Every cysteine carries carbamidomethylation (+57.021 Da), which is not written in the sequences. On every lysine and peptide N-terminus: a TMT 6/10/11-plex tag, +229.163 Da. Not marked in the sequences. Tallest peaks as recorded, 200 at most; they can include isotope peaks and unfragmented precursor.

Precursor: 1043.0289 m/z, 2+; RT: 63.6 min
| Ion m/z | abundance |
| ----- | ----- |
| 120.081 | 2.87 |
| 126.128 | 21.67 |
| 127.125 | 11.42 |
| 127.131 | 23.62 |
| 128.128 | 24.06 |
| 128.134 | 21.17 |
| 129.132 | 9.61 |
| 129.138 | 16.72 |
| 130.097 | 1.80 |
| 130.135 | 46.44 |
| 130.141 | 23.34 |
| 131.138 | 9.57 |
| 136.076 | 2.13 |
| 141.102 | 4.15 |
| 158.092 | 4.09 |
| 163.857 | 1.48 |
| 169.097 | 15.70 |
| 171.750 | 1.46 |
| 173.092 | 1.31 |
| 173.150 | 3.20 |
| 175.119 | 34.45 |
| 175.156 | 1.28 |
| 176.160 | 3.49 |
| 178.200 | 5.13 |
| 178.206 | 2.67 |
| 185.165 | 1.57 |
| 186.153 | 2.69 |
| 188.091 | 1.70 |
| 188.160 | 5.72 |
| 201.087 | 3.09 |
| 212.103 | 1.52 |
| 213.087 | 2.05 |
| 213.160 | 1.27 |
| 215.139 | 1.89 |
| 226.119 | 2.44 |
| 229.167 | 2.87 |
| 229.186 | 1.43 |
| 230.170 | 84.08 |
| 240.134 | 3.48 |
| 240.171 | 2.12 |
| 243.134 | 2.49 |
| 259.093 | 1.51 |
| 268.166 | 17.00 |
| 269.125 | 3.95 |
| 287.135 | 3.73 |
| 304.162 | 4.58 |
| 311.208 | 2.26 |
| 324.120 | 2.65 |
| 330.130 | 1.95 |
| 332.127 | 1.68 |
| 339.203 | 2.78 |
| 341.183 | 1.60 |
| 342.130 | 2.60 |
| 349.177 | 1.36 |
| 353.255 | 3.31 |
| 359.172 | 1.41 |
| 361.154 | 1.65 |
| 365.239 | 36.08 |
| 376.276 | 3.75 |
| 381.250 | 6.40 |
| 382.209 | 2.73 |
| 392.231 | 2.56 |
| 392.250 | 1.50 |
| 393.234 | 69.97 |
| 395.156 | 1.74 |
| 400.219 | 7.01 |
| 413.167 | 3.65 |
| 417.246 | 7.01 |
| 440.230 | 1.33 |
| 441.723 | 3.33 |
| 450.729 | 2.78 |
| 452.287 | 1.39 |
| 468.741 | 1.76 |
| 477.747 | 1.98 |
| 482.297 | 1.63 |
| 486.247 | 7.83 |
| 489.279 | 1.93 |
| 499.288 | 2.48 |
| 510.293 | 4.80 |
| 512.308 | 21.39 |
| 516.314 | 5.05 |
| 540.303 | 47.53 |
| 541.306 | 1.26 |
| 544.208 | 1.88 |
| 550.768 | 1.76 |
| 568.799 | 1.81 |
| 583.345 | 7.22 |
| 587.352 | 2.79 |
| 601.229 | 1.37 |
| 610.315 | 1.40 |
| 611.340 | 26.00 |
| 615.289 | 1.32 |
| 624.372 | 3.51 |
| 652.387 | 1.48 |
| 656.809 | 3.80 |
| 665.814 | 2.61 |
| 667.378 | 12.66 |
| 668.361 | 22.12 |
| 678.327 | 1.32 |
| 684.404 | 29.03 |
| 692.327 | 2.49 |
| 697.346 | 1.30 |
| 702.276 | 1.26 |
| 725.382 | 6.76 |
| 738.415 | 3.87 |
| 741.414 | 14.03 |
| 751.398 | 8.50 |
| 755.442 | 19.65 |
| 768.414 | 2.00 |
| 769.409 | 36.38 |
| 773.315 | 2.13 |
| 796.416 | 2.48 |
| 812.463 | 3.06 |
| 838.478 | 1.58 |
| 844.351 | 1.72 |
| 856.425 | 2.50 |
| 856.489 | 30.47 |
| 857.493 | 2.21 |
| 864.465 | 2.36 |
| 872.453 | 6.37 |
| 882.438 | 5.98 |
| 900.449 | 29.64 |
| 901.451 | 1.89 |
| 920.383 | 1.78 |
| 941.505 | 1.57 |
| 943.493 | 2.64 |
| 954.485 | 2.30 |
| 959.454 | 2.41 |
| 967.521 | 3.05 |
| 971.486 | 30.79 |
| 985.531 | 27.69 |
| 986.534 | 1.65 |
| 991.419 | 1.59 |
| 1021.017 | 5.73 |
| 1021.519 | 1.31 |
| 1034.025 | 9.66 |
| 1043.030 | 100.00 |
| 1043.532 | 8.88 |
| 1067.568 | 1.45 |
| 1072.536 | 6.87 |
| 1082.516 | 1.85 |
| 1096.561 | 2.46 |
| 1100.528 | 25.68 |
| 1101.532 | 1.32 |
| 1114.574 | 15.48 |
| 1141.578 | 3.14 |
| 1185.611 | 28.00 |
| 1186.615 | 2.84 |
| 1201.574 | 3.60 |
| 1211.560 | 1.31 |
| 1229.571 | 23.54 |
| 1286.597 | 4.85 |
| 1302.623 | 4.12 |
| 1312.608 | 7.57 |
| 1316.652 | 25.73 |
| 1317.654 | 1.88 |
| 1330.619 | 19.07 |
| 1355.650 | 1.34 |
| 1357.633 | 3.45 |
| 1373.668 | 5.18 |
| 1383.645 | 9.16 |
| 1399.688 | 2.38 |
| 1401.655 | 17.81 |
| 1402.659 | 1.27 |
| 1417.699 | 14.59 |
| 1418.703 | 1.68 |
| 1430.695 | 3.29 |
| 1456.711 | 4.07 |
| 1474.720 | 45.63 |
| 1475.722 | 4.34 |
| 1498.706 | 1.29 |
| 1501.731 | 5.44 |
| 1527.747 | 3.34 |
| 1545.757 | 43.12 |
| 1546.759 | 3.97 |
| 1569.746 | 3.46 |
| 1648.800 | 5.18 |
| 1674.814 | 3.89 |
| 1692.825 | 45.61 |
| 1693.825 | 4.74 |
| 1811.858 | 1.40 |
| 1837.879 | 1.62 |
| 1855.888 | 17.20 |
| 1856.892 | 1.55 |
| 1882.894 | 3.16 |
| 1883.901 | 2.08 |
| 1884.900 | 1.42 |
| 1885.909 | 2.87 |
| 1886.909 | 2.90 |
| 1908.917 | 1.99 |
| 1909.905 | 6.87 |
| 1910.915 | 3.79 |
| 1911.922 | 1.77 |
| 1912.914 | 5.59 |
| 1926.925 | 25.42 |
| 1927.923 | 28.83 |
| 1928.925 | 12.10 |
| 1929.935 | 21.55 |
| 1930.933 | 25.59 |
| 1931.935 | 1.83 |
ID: YFAGTMAEETAPAVLER
Chance of being right: 99%
Modifications: only the fixed ones
Theoretical neutral mass: 2084.0451 Da
Mass error: -0.9 ppm
Matched intensity: 80%
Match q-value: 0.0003
Protein: Regucalcin (Rgn, Q64374)
Protein positions: 113-129
Species: Mus musculus
Measured neutral mass: 2084.043 Da
Order taken from the database: none
Peaks accounted for: [(120.081, "imm. F"), (126.128, "reporter"), (127.125, "reporter"), (127.131, "reporter"), (128.128, "reporter"), (128.134, "reporter"), (129.132, "reporter"), (129.138, "reporter"), (130.135, "reporter"), (130.141, "reporter"), (131.138, "reporter"), (136.076, "imm. Y"), (141.102, "internal AP-CO"), (158.092, "y1-NH3"), (169.097, "internal AP"), (173.092, "internal TA"), (175.119, "y1"), (185.165, "internal VL-CO"), (201.087, "internal AE"), (213.160, "internal VL"), (215.139, "internal LE-CO"), (230.170, "whole tag"), (240.134, "internal APA"), (243.134, "internal LE"), (259.093, "internal EE"), (268.166, "internal PAV"), (287.135, "y2-NH3"), (304.162, "y2"), (330.130, "internal AEE"), (332.127, "internal MAE"), (339.203, "internal APAV"), (341.183, "internal TAPA"), (361.154, "internal AGTM"), (365.239, "a1"), (381.250, "internal PAVL"), (393.234, "b1"), (400.219, "y3-NH3"), (417.246, "y3"), (499.288, "y4-NH3"), (510.293, "internal PAVLE"), (512.308, "a2"), (516.314, "y4"), (540.303, "b2"), (541.306, "b2 13C"), (583.345, "a3"), (587.352, "y5"), (611.340, "b3"), (667.378, "y6-NH3"), (668.361, "b4"), (684.404, "y6"), (738.415, "y7-NH3"), (741.414, "a5"), (751.398, "b5-H2O"), (755.442, "y7"), (769.409, "b5"), (838.478, "y8-H2O"), (856.489, "y8"), (857.493, "y8 13C"), (872.453, "a6"), (882.438, "b6-H2O"), (900.449, "b6"), (901.451, "b6 13C"), (943.493, "a7"), (967.521, "y9-H2O"), (971.486, "b7"), (985.531, "y9"), (986.534, "y9 13C"), (1034.025, "precursor-H2O++"), (1043.030, "precursor++"), (1043.532, "precursor++ 13C"), (1072.536, "a8"), (1082.516, "b8-H2O"), (1096.561, "y10-H2O"), (1100.528, "b8"), (1101.532, "b8 13C"), (1114.574, "y10"), (1185.611, "y11"), (1186.615, "y11 13C"), (1201.574, "a9"), (1211.560, "b9-H2O"), (1229.571, "b9"), (1302.623, "a10"), (1312.608, "b10-H2O"), (1316.652, "y12"), (1317.654, "y12 13C"), (1330.619, "b10"), (1373.668, "a11"), (1383.645, "b11-H2O"), (1399.688, "y13-H2O"), (1401.655, "b11"), (1402.659, "b11 13C"), (1417.699, "y13"), (1418.703, "y13 13C"), (1456.711, "y14-H2O"), (1474.720, "y14"), (1475.722, "y14 13C"), (1498.706, "b12"), (1527.747, "y15-H2O"), (1545.757, "y15"), (1546.759, "y15 13C"), (1569.746, "b13"), (1674.814, "y16-H2O"), (1692.825, "y16"), (1693.825, "y16 13C")]

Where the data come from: The sample was taken from Mus musculus. Recorded for this sample: run type: fraction series; material: liver; genotype: Hlcs floxed; time: 24 h fasted; tmt mix: eGFP-injected control and iCre-injected Hlcs liver knockout; fraction: 14. Peptides were produced with trypsin as the protease. Note that the data were acquired on Orbitrap Fusion Lumos with HCD fragmentation.